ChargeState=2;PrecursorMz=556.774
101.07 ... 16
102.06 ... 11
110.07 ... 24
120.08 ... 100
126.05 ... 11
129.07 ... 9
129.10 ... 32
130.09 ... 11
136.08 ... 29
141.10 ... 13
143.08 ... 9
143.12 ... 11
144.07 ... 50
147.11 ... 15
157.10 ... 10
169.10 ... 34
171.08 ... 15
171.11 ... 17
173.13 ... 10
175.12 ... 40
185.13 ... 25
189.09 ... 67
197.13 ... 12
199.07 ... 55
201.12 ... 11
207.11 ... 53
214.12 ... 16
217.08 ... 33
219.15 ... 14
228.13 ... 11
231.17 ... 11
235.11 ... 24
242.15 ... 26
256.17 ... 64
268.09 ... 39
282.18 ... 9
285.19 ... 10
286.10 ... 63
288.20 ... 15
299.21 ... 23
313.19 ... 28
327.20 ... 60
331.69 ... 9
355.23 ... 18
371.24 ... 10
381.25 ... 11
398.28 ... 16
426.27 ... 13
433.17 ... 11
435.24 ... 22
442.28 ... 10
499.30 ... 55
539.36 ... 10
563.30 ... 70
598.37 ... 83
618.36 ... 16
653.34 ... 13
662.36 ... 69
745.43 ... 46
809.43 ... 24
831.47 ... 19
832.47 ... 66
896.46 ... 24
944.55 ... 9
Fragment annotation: 101.07 is imm(Q), 120.08 is imm(F), 175.12 is y1, 189.09 is a2, 199.07 is b2-H2O, 217.08 is b2, 286.10 is b3-H2O, 288.20 is y2, 331.69 is y5^2, 371.24 is y3-CH4SO, 433.17 is b4-H2O, 435.24 is y3, 499.30 is y4-CH4SO, 563.30 is y4, 598.37 is y5-CH4SO, 662.36 is y5, 745.43 is y6-CH4SO, 809.43 is y6, 832.47 is y7-CH4SO, 896.46 is y7
Matches:
#1 DTSFVQM[Oxidation]LR 99%
PTMs: oxidation on M7; Elemental formula: C47H77N13O16S; Matched intensity: 50%; Bonds covered: 7 of 8; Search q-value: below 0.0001; Protein match: Nucleolar protein 14 homolog (l(3)07882, Q9VEJ2); Location: 803-811; Precursor neutral mass: 1111.533 Da

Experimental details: Source species: Drosophila melanogaster. The protease used was trypsin. Instrument = Q Exactive; fragmentation = HCD.